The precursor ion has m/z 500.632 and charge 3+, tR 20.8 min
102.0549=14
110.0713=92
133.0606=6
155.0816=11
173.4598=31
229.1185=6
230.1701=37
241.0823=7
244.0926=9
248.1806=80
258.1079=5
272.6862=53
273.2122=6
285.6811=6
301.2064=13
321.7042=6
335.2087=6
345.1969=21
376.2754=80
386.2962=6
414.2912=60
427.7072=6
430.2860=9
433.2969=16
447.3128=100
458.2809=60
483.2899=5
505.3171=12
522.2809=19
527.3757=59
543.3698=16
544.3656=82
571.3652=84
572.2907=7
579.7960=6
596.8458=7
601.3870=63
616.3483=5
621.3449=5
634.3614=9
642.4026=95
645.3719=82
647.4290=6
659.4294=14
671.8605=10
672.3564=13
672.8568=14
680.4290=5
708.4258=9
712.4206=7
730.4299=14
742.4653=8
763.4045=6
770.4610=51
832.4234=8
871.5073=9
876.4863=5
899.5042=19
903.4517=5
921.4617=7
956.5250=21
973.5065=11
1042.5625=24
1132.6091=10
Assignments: 376.28 = y1 | 447.31 = y2 | 544.37 = y3 | 272.69 = y3++ | 601.39 = y4 | 730.43 = y5 | 973.51 = y7 | 301.21 = b1 | 414.29 = b2 | 527.38 = b3 | 642.40 = b4 | 770.46 = b5 | 899.50 = b6 | 956.53 = b7 | 430.29 = y2-NH3 | 712.42 = y5-H2O | 273.21 = a1 | 386.30 = a2 | 742.47 = a5 | 871.51 = a6 | 155.08 = int(GP) | 229.12 = int(LD) | 244.09 = int(DQ) | 258.11 = int(QE) | 102.05 = imm(E) | 230.17 = intact tag
What it could be:
* [+229.1629]-AILDQEGPAK[+229.1629] [high]
Formula: C61[13C]8H116N14[15N]2O20; Explained intensity: 54%; Backbone bonds with an ion: 9 of 9; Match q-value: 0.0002; Source protein: Tektin-1 (TEKT1, Q969V4); Residues: 302-311; Species: Homo sapiens

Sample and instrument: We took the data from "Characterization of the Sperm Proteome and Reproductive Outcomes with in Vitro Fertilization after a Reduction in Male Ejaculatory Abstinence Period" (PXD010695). Material from Homo sapiens was analysed. Experimental condition: material: sperm from semen; clinical group: normal. Cleavage enzyme: trypsin. Data were collected with HCD fragmentation on Orbitrap Fusion.